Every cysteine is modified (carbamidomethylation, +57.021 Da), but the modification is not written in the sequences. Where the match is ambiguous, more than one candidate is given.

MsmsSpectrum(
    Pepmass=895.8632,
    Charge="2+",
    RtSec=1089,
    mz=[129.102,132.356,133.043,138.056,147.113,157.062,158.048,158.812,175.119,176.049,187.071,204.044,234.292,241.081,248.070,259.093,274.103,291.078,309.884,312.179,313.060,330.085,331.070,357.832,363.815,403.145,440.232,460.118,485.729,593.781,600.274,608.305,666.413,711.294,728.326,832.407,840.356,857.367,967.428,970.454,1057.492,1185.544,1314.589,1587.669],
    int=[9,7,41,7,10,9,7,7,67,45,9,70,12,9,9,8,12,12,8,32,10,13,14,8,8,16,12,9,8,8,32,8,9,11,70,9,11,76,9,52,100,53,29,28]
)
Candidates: {"[Carbamyl]-CSGEEQSLEQCQHR": "99%"}
Molecular formula: C67H107N25O29S2; Bond coverage: 12 of 13; Protein: CD5 antigen-like (CD5L, O43866); Residues: 315-328; Precursor neutral mass: 1789.712 Da
Peak identities: 133.04 (immonium C(cam)); 175.12 (y1); 176.05 (a1); 187.07 (internal GE); 204.04 (b1); 241.08 (internal EE-H2O); 259.09 (internal EE); 274.10 (internal SGE); 291.08 (b2); 312.18 (y2); 330.09 (b3-H2O); 403.15 (internal SGEE); 440.23 (y3); 485.73 (y7²⁺); 600.27 (y4); 711.29 (y5-NH3); 728.33 (y5); 840.36 (y6-NH3); 857.37 (y6); 970.45 (y7); 1057.49 (y8); 1185.54 (y9); 1314.59 (y10); 1587.67 (y13)

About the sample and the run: The sample comes from Homo sapiens. Sample conditions: material: lung tissue; clinical group: adjacent non-tumor lung; method: label-free LC-MS/MS, Q Exactive, basic reversed-phase fractionation; fraction: bRPLC fraction 06. The proteins underwent trypsin digestion. Fragmentation was carried out by HCD.